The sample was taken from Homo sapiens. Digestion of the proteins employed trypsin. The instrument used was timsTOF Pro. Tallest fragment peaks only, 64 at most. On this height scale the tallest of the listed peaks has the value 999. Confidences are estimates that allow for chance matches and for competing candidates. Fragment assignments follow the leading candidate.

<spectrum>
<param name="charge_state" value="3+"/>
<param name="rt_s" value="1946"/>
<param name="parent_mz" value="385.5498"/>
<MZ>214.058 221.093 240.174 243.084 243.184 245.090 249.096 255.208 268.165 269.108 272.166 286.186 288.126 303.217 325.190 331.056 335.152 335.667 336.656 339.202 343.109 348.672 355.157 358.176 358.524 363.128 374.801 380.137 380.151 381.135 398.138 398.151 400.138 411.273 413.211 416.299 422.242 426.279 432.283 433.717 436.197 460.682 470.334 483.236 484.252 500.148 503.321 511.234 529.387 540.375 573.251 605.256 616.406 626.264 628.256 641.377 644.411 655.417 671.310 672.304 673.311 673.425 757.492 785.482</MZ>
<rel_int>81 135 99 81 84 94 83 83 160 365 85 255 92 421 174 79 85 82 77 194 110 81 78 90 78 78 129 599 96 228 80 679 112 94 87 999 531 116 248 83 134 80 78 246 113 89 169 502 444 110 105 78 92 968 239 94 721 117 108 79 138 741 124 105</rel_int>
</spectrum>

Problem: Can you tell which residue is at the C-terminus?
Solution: R (arginine).

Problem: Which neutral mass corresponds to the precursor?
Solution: Evaluating 3 × (m/z − 1.00728) gives 1153.628 Da.

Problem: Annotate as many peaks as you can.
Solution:
m/z 303.217: y2
m/z 416.299: y3
m/z 529.387: y4
m/z 644.411: y5
m/z 757.492: y6
m/z 269.108: b2
m/z 398.151: b3
m/z 511.234: b4
m/z 626.264: b5
m/z 286.186: y2-NH3
m/z 380.137: b3-H2O

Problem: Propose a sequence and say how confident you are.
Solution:
1. HMEIDIIKR	99%

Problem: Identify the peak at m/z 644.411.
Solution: That's y5 at m/z 644.411, in other words the last 5 residues (DIIKR), charge 1+.